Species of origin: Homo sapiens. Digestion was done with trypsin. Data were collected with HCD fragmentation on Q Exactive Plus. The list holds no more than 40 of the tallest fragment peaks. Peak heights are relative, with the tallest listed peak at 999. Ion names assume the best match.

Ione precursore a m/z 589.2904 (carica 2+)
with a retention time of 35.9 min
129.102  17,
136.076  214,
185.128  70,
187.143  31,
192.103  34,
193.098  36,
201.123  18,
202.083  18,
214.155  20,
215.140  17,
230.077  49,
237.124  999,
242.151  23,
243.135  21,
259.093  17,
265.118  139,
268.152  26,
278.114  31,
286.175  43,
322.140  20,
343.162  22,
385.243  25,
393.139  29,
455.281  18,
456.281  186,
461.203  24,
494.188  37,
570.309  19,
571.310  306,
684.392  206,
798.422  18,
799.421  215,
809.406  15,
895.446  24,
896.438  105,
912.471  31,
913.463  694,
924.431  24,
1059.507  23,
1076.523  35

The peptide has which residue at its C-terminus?
Residue: arginine (R).

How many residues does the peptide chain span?
The peptide is 10 residues long.

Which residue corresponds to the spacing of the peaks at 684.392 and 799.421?
The spacing comes out at 115.029. That corresponds to aspartate (D), residue mass 115.027.

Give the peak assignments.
{"y1 +R[Label:13C(6)15N(4)]": 185.128, "y2 +T": 286.175, "y3 +V": 385.243, "y4 +A": 456.281, "y5 +D": 571.310, "y6 +I": 684.392, "y7 +D": 799.421, "y8 +N": 913.463, "y9 +Y": 1076.523, "b2 +TY": 265.118, "b4 +ND": 494.188, "y8-H2O": 895.446, "y8-NH3": 896.438, "y9-NH3": 1059.507, "a2": 237.124, "int(VT)": 201.123, "int(ND-CO)": 202.083, "int(ND)": 230.077, "int(YN)": 278.114, "int(NDI)": 343.162, "int(YND)": 393.139, "Imm-Y": 136.076}

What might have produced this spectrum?
TYNDIDAVTR[Label:13C(6)15N(4)]
Assignment confidence: 99%

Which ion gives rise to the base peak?
The ion observed at m/z 237.124 is a2. It represents the first 2 residues (TY), charge 1+, minus CO.

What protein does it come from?
Trafficking kinesin-binding protein 1 (TRAK1, Q9UPV9), residues 108 to 117.

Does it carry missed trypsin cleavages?
The peptide contains none.